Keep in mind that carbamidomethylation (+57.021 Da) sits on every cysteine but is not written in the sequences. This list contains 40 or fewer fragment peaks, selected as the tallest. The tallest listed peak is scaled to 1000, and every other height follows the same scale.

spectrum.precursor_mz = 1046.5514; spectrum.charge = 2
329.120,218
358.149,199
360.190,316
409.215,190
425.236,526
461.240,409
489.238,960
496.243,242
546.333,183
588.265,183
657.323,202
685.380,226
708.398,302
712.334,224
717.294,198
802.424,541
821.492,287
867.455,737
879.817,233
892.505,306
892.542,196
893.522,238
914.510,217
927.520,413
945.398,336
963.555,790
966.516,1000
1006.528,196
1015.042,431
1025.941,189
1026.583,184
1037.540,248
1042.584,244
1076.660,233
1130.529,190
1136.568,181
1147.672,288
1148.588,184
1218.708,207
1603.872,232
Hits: {"M(ox)LVEPACGAALAAIYSGLLR": "99%"}
Mods: oxidation on M1; Monoisotopic mass: 2091.0857 Da; Mass error: +1.2 ppm; Share of listed intensity explained: 49%; Cleavages seen: 10 of 19; From protein: Serine dehydratase-like (SDSL, Q96GA7); Residues: 270-289; Organism: Homo sapiens; Precursor neutral mass: 2091.088 Da
Matched peaks: 360.190 is b3, 425.236 is b4-CH4SO, 461.240 is a4, 489.238 is b4, 657.323 is b6, 708.398 is y6, 802.424 is y16 2+, 821.492 is y7, 892.542 is y8, 945.398 is b9, 963.555 is y9, 1037.540 is prec-H2O 2+, 1076.660 is y10, 1136.568 is b12-CH4SO, 1147.672 is y11, 1218.708 is y12, 1603.872 is y16

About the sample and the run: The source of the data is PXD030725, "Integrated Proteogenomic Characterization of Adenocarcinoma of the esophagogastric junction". The material is from Homo sapiens. Sample details: material: esophagogastric junction tissue. Peptides were generated by digestion with trypsin. These spectra were measured on autoflex.